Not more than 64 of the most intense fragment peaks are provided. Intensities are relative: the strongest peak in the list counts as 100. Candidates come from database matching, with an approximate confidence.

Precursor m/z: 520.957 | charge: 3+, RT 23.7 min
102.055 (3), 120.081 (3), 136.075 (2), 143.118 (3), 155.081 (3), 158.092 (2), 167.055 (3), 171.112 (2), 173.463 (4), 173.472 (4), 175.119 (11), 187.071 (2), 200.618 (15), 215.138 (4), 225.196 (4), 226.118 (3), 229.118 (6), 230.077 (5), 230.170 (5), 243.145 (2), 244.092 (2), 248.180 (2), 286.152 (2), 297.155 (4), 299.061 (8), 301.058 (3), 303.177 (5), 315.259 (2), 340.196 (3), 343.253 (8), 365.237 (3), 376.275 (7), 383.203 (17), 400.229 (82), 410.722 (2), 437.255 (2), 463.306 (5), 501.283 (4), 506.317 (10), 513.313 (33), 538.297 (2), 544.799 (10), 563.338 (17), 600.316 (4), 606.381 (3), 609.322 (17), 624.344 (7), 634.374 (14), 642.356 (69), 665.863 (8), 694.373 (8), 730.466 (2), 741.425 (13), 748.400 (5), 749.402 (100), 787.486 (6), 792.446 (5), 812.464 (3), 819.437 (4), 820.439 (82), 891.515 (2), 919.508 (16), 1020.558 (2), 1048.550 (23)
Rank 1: (tmt)-LYGADAVEIPGAR, probability 99%
PTMs: a TMT 6/10/11-plex tag on the N-terminus
Formula: C67[13C]4H114N17[15N]O21
Cleavages seen: 11 of 12
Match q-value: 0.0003
Source protein: Dl-glycerol-3-phosphatase-like protein (CTHT_0059930, G0SEW4)
Protein positions: 89-101
Taxon: Chaetomium thermophilum
Order not fixed by the main ion series: G11-A12
Peak labels: 102.055: E immonium, 136.075: Y immonium, 143.118: internal AV-CO, 155.081: internal PG, 158.092: y1-NH3+, 171.112: internal AV, 175.119: y1+, 187.071: internal AD, 200.618: y4++, 226.118: internal PGA, 229.118: internal VE, 230.170: intact tag, 244.092: internal GAD, 286.152: y3-NH3+, 303.177: y3+, 315.259: a1+, 343.253: b1+, 383.203: y4-NH3+, 400.229: y4+, 506.317: b2+, 513.313: y5+, 563.338: b3+, 606.381: a4+, 624.344: y6-H2O+, 634.374: b4+, 642.356: y6+, 741.425: y7+, 749.402: b5+, 792.446: a6+, 812.464: y8+, 820.439: b6+, 891.515: a7+, 919.508: b7+, 1020.558: a8+, 1048.550: b8+

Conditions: The sample was prepared from Thermochaetoides thermophila. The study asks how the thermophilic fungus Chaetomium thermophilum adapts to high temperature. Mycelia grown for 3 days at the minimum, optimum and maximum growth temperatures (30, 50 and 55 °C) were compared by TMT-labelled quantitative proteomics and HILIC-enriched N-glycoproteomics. Digested with trypsin. The measurements used Q Exactive Plus as the mass spectrometer and HCD for fragmentation.